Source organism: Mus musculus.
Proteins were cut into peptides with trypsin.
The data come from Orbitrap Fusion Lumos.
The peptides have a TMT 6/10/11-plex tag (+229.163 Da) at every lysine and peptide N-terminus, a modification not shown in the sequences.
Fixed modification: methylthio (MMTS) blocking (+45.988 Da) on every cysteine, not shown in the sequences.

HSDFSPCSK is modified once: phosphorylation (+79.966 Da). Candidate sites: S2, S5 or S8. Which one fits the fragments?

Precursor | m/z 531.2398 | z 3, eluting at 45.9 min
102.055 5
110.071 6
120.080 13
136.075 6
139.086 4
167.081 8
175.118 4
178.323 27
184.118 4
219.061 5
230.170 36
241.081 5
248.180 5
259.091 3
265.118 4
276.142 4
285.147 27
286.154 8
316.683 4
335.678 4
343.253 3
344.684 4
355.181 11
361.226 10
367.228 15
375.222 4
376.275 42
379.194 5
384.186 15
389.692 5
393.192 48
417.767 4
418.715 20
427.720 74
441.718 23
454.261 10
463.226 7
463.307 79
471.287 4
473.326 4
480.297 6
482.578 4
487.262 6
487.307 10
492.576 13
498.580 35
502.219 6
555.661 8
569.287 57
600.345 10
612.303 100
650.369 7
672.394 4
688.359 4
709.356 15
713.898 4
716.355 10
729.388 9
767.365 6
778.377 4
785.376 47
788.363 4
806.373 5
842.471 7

Localization to S5 is in line with b3++ at 285.147, b3+ at 569.287 and b4+ at 716.355; localization to S2 is not. y2+ at 463.307, y3+ at 612.303 and y4+ at 709.356: consistent with S5, not with S8. The answer is S5, corresponding to HSDFS(ph)PCSK.

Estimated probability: 99%
Annotation: H immonium = 110.07, F immonium = 120.08, b1++ = 184.12, tag ion = 230.17, b3-H2O++ = 276.14, b3++ = 285.15, y4++ = 355.18, b1+ = 367.23, y1+ = 376.28, y5-H3PO4++ = 389.69, b5-H3PO4++ = 393.19, b6-H3PO4++ = 441.72, b2+ = 454.26, y6-H3PO4++ = 463.23, y2+ = 463.31, p-H3PO4+++ = 498.58, b3+ = 569.29, y3+ = 612.30, a4+ = 688.36, y4+ = 709.36, b4+ = 716.36, y5-H3PO4+ = 778.38, b5-H3PO4+ = 785.38